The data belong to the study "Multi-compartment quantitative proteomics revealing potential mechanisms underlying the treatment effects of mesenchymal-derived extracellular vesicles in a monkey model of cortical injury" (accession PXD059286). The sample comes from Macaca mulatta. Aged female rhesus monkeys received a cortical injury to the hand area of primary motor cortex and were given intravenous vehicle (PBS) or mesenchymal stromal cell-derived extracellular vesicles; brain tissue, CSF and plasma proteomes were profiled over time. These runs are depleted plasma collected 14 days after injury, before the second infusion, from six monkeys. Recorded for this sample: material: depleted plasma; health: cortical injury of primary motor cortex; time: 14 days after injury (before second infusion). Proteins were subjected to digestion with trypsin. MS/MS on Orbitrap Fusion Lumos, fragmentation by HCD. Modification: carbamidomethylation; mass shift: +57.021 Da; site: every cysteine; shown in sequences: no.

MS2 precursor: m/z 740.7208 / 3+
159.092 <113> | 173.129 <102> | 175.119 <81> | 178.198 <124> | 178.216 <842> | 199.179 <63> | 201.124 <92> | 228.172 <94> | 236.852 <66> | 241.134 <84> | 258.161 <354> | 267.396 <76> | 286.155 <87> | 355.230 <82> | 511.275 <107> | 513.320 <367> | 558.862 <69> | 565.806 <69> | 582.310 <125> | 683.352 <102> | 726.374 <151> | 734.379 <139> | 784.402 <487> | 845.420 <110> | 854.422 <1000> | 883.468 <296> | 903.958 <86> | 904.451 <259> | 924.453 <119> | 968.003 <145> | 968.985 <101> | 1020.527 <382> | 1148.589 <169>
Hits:
- WVKVPMMSLQHVTTPYFR: secure
PTMs: none; Molecular formula: C104H158N26O24S2; Error: +1.0 ppm; Matched intensity: 64%; Backbone bonds with an ion: 10 of 17; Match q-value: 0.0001; Order not shown by the fragments: W1-V2, P5-L9, P15-F17
Fragment ions:
| m/z | ion |
|---|---|
| 159.09 | W immonium |
| 173.13 | SL-CO internal |
| 175.12 | y1 |
| 201.12 | SL internal |
| 228.17 | VK internal |
| 258.16 | a2 |
| 286.16 | b2 |
| 513.32 | b4 |
| 582.31 | y4 |
| 683.35 | y5 |
| 784.40 | y6 |
| 845.42 | y14-H2O++ |
| 854.42 | y14++ |
| 883.47 | y7 |
| 903.96 | y15++ |
| 968.00 | y16++ |
| 1020.53 | y8 |
| 1148.59 | y9 |